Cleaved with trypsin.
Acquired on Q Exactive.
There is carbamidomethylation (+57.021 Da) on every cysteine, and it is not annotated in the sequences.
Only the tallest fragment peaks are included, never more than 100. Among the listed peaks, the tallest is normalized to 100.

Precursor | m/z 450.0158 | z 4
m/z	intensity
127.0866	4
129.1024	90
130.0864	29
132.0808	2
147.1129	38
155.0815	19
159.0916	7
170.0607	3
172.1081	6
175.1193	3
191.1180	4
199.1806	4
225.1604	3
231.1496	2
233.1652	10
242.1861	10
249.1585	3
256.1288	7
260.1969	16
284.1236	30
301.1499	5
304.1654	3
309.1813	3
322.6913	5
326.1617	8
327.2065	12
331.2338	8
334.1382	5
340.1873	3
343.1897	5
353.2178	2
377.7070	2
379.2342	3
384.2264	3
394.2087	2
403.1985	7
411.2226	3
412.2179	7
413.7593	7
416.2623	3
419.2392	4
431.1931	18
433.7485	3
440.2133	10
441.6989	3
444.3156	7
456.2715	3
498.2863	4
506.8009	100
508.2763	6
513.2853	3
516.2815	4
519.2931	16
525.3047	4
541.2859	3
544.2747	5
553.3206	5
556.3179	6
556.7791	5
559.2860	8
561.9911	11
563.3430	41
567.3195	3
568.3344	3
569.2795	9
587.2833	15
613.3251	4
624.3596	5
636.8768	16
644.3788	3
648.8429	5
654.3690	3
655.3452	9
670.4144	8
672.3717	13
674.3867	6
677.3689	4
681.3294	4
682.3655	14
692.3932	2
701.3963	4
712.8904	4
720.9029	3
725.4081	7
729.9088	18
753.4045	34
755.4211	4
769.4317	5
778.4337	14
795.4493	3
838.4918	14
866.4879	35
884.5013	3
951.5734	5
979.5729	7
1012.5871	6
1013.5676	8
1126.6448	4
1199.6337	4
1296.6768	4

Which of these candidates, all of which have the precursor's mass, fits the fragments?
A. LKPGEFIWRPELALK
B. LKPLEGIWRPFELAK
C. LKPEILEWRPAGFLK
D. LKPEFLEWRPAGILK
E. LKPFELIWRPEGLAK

A - LKPGEFIWRPELALK. Ion types: b and y; matched: 21 for A, 7 for B, 9 for C, 11 for D and 7 for E.

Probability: 0.99
Explained peaks:
- y8++, 506.80
- y1-H2O, 129.10
- y9++, 563.34
- y1, 147.11
- internal PGE, 284.12
- y1-NH3, 130.09
- internal PG, 155.08
- internal PGEF, 431.19
- y12++, 729.91
- y10++, 636.88
- y2, 260.20
- y13+++, 519.29
- y13++, 778.43
- b6, 672.37
- y14+++, 561.99
- b2, 242.19
- b6-NH3, 655.35
- internal WRPE, 569.28
- y6, 670.41
- y3, 331.23
- internal KPGE, 412.22
- y7++, 413.76
- Imm-W, 159.09
- y4, 444.32
- y8, 1012.59
- b5-NH3, 508.28
- internal WR, 343.19
- internal PGEFI, 544.27
- internal IWRP, 553.32
- internal GEF, 334.14
- b13++, 769.43
- y11++, 701.40
- internal PG-CO, 127.09
- y8-NH3++, 498.29
- b5, 525.30
- b11++, 677.37
- y12-H2O++, 720.90
- b7-H2O++, 384.23
- internal IWR, 456.27
- internal PEL, 340.19
- b13+++, 513.29
- a6, 644.38
- b2-NH3, 225.16
- internal PELA, 411.22
- b4-NH3, 379.23
- y11-H2O++, 692.39